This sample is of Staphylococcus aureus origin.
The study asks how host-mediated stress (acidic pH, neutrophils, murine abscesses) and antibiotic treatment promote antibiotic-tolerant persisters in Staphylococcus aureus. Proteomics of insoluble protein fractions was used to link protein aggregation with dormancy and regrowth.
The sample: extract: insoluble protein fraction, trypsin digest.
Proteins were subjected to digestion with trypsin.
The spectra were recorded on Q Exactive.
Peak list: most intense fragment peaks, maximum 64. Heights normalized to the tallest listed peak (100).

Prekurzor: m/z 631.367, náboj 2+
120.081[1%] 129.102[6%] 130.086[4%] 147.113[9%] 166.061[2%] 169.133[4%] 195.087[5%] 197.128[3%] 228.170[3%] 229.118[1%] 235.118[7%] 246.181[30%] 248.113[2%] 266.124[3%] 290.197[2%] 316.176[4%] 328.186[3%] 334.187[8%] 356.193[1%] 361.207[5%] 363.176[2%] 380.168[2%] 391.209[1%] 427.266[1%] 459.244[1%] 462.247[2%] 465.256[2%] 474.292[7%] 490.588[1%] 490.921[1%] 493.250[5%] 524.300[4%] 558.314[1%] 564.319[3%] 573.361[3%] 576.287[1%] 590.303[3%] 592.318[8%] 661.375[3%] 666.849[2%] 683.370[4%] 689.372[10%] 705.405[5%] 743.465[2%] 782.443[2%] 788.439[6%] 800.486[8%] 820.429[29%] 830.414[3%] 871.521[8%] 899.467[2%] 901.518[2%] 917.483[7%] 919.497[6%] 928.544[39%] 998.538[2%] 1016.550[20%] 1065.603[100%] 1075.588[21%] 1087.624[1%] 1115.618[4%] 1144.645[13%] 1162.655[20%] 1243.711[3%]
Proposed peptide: VPHGAGGIVLDVK - 0.99
PTMs: none
Elemental formula: C57H96N16O16
Calculated mass: 1260.7190 Da
Share of listed intensity explained: 75%
Bond coverage: 12 of 12
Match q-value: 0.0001
From protein: DNA-directed RNA polymerase subunit beta (rpoB, Q932F8)
Species: Staphylococcus aureus
Order not fixed by the main ion series: none
Interpreted peaks: y1 = 147.113 | y2 = 246.181 | y3 = 361.207 | y4 = 474.292 | y5 = 573.361 | y7 = 743.465 | y8 = 800.486 | y9 = 871.521 | y10 = 928.544 | y11 = 1065.603 | y12 = 1162.655 | b2 = 197.128 | b3 = 334.187 | b4 = 391.209 | b5 = 462.247 | b7 = 576.287 | b8 = 689.372 | b9 = 788.439 | b10 = 901.518 | b11 = 1016.550 | b12 = 1115.618 | b12^2 = 558.314 | y1-H2O = 129.102 | y1-NH3 = 130.086 | y2-H2O = 228.170 | y11-H2O^2 = 524.300 | y12-H2O = 1144.645 | b3-H2O = 316.176 | b11-H2O = 998.538 | a2 = 169.133 | a8 = 661.375 | a12 = 1087.624 | int HG = 195.087 | int LD = 229.118 | int PH = 235.118 | int HGA = 266.124 | int VLD = 328.186 | int PHGA = 363.176